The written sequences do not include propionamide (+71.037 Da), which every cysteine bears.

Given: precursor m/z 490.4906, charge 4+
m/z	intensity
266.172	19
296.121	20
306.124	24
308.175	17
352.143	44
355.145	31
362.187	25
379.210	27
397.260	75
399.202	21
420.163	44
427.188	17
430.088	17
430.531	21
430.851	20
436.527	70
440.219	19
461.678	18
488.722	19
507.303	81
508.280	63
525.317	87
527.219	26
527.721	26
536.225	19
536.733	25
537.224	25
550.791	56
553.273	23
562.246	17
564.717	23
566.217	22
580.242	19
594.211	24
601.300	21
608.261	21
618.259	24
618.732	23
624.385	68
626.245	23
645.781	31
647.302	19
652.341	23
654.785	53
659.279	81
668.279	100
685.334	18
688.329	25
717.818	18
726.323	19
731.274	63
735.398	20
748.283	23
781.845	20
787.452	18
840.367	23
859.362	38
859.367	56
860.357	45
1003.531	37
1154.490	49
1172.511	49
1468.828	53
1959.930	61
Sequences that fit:
1) [Gln->pyro-Glu]-QGHNCHKPDTYVQHIK (almost certain, 99%)
PTMs: cyclisation to pyroglutamate on the N-terminus
Precursor error: +5.9 ppm
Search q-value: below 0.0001
Protein match: NT-3 growth factor receptor (NTRK3, Q16288)
Species: Homo sapiens
Precursor neutral mass: 1957.933 Da
Order not fixed by the main ion series: Q1-H3, H14-K16
Fragment annotation: 668.279 = b11^2+, 525.317 = y4, 507.303 = y4-H2O, 659.279 = b11-H2O^2+, 397.260 = y3, 624.385 = y5, 508.280 = y4-NH3, 731.274 = b6, 550.791 = y9^2+, 1154.490 = b10-H2O, 1172.511 = b10, 420.163 = b4, 859.362 = b7, 1003.531 = y8, 379.210 = internal QHI, 527.721 = b9-NH3^2+, 527.219 = b9-H2O^2+, 306.124 = b3, 594.211 = b5, 566.217 = a5, 781.845 = b13^2+, 536.225 = b9^2+, 787.452 = y6, 717.818 = b12^2+

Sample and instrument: Species: Homo sapiens. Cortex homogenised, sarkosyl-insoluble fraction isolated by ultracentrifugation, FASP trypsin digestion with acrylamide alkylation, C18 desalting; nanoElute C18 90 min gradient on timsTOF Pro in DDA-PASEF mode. Sample details: material: cerebral cortex; clinical group: chronic traumatic encephalopathy; extract: sarkosyl-insoluble fraction. Proteins were subjected to digestion with trypsin. Tandem mass spectra were obtained on timsTOF Pro.